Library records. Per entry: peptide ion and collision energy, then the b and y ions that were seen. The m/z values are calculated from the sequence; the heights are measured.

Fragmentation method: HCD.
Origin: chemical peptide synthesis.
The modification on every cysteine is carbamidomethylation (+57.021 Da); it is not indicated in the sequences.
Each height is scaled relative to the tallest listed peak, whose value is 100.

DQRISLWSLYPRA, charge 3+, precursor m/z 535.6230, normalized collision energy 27
172.108	1	y3++
244.093	2	b2+
246.156	1	y2+
253.640	7	y4++
300.659	4	b5++
310.182	4	y5++
343.209	70	y3+
353.698	7	y6++
357.201	3	b6++
400.194	3	b3+
446.737	12	y7++
450.240	18	b7++
493.756	14	b8++
506.272	100	y4+
513.278	4	b4+
550.298	2	b9++
600.310	16	b5+
619.356	55	y5+
631.830	1	b10++
681.388	4	y11++
706.388	96	y6+
713.394	78	b6+
892.468	12	y7+
899.473	20	b7+
986.505	14	b8+
1005.552	1	y8+
1099.589	8	b9+

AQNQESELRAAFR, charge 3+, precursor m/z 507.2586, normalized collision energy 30
175.119	4	y1+
200.103	15	b2+
310.685	1	y5++
314.146	1	b3+
322.187	1	y2+
367.227	7	y6++
393.224	1	y3+
431.748	2	y7++
442.204	1	b4+
464.262	1	y4+
475.264	12	y8++
539.786	16	y9++
564.276	1	b10++
571.247	1	b5+
603.815	17	y10++
660.836	100	y11++
724.866	1	y12++

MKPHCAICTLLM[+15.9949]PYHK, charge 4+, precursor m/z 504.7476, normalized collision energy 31
147.113	15	y1+
260.143	11	b2+
272.648	8	y4++
284.172	26	y2+
346.165	6	y5++
363.165	3	b6++
402.707	5	y6++
419.707	19	b7++
447.235	9	y3+
459.249	3	y7++
494.254	2	b4+
499.722	22	b8++
544.288	100	y4+
550.246	68	b9++
586.283	7	y14+++
589.788	4	y9++
606.788	55	b10++
646.331	2	y10++
663.330	21	b11++
691.323	40	y5+
725.322	2	b6+
761.864	3	y12++
804.407	45	y6+
838.406	7	b7+
917.491	8	y7+
935.435	2	b15++
1018.539	6	y8+
1212.569	3	b10+